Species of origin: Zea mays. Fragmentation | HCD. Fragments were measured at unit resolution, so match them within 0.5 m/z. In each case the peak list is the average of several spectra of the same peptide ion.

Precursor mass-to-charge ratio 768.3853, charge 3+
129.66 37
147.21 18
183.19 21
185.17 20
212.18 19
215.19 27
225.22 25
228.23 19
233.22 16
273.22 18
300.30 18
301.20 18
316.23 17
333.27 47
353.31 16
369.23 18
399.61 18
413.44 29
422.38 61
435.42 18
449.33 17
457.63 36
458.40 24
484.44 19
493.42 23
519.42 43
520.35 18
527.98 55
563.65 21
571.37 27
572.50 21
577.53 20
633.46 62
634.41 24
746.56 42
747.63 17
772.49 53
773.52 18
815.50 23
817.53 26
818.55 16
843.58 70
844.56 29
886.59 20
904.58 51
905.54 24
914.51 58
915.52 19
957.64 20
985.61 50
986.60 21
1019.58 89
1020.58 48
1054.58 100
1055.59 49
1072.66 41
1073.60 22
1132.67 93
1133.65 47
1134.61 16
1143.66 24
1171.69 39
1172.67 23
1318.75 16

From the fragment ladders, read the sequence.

With m/z 768.3853 and charge 3+, the precursor has a neutral mass of 2302.134 Da.

y ladder from the C-terminus, baseline water + proton = 19.018:
y1 147.21: +128.19 = K/Q
y2 333.27: +186.06 = W
y3 519.42: +186.15 = W
y4 633.46: +114.04 = N
y5 746.56: +113.10 = L/I
y6 817.53: +70.97 = A
y7 904.58: +87.05 = S
y8 1019.58: +115.00 = D
y9 1132.67: +113.09 = L/I
y 1318.75: +186.08 = possibly W, or A + D, or E + G, or S + V (order not shown)
Intact peptide (MH+) less the final y ion: 984.39 = a gap, not read here

Start at 1.007 (a proton) and follow the b series from the N-terminus:
b 571.37: +570.36 = a gap, not read here
b 772.49: +201.12 = possibly N + S (order not shown)
b 843.58: +71.09 = A
b 914.51: +70.93 = A
b 985.61: +71.10 = A
b 1072.66: +87.05 = S
b 1171.69: +99.03 = V

What the steps support is [gap 570.36][gap 201.12]AAASVLDSALNWW(K/Q); they leave the rest open. Leu and Ile weigh the same, so both are written L.

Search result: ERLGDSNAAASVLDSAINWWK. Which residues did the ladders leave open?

ERLGD accounts for the 570.36 gap (calc. 570.276).
SN accounts for the 201.12 gap (calc. 201.075).
The whole peptide comes to 2302.134 Da, against 2302.134 measured.

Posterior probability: 99%
Assignments:
  1054.58 b11-H2O
  1132.67 y9
  1019.58 y8
  843.58 b8
  633.46 y4
  422.38 b8++
  914.51 b9
  527.98 b11-H2O++
  772.49 b7
  904.58 y7
  985.61 b10
  1055.59 b11-H2O isotope
  1020.58 y8 isotope
  1133.65 y9 isotope
  333.27 y2
  519.42 y3
  746.56 y5
  1072.66 b11
  1171.69 b12
  844.56 b8 isotope
  571.37 b5
  817.53 y6
  634.41 y4 isotope
  905.54 y7 isotope
  493.42 b10++
  1172.67 b12 isotope
  815.50 a8
  1073.60 b11 isotope
  986.60 b10 isotope
  577.53 b12-H2O++
  886.59 y7-H2O or a9
  484.44 b10-H2O++
  915.52 b9 isotope
  773.52 b7 isotope
  147.21 y1
  520.35 y3 isotope
  316.23 y2-NH3
  747.63 y5 isotope
  1318.75 y11
  818.55 y6 isotope